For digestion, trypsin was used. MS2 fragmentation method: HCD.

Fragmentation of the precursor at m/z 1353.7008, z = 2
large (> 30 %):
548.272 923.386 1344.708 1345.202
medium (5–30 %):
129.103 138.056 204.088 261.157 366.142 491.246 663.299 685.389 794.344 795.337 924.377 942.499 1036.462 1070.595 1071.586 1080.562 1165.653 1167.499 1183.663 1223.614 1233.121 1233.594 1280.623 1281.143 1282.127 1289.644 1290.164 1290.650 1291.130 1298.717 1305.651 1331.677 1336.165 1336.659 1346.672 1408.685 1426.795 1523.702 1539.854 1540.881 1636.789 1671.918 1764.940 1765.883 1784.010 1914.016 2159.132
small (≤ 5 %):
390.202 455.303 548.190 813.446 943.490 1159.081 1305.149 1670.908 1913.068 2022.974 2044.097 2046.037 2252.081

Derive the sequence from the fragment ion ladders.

Neutral mass 2705.387 Da (precursor m/z 1353.7008, 2+).

y ions read from the C-terminal end; the starting point is water plus a proton (19.018):
y2 261.157: +242.139 = a gap consistent with E + L/I, or K + N
y3 390.202: +129.045 = E
y4 491.246: +101.044 = T
y5 548.272: +57.026 = G
y6 663.299: +115.027 = D
y7 794.344: +131.045 = M
y8 923.386: +129.042 = E
y9 1036.462: +113.076 = L/I
y10 1167.499: +131.037 = M
y12 1408.685: +241.186 = a gap consistent with K + L/I
y13 1523.702: +115.017 = D
y14 1636.789: +113.087 = L/I
y ion 2252.081: +615.292 = an unresolved gap
From: last y ion; to: whole peptide (MH+); difference: 454.31 = an unresolved gap

For the b series, read from the N-terminus and start from a proton (1.007):
b ion 455.303: +454.296 = an unresolved gap
b ion 685.389: +230.086 = a gap consistent with E + T
b ion 813.446: +128.057 = Q
b ion 942.499: +129.053 = E
b ion 1070.595: +128.096 = K
b ion 1183.663: +113.068 = L/I
b ion 1426.795: +243.132 = a gap consistent with D + K, or R + S
b ion 1670.908: +244.113 = a gap consistent with F + P, or L/I + M
b ion 1784.010: +113.102 = L/I
b ion 1913.068: +129.058 = E
b ion 2044.097: +131.029 = M
b ion 2159.132: +115.035 = D

Across the two ladders, b 1426.795 to the complement of y 1408.685: 128.08 = K
Across the two ladders, b 1426.795 to the complement of y 1167.499: 113.11 = L/I

The steps fix <454.296><230.086>QEKLDKLMLEMDGTE<242.139>, where a mass stands for residues that they leave open. Leu and Ile weigh the same, so both are written L.

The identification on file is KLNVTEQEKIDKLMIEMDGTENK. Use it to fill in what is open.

KLNV accounts for the 454.296 gap (calc. 454.290).
TE accounts for the 230.086 gap (calc. 230.090).
NK accounts for the 242.139 gap (calc. 242.138).
Whole peptide: calculated 2705.362 Da, measured 2705.387.

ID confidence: 99%
Identified fragments: [(1345.202, "p-NH3++"), (548.272, "y5"), (1344.708, "p-H2O++"), (923.386, "y8"), (1298.717, "b11"), (1408.685, "y12"), (1281.143, "y22-NH3++"), (663.299, "y6"), (794.344, "y7"), (2159.132, "b18"), (1784.010, "b15"), (942.499, "b8"), (1280.623, "b22++"), (1070.595, "b9"), (1183.663, "b10"), (1223.614, "b21++"), (1289.644, "y22++"), (685.389, "b6"), (1523.702, "y13"), (1167.499, "y10"), (1036.462, "y9"), (1539.854, "b13"), (261.157, "y2"), (1426.795, "b12"), (491.246, "y4"), (129.103, "y1-H2O"), (1636.789, "y14"), (1233.121, "y21++"), (1165.653, "b10-H2O"), (813.446, "b7"), (1913.068, "b16"), (390.202, "y3"), (455.303, "b4"), (1670.908, "b14"), (1159.081, "b20++"), (2044.097, "b17"), (2252.081, "y19")]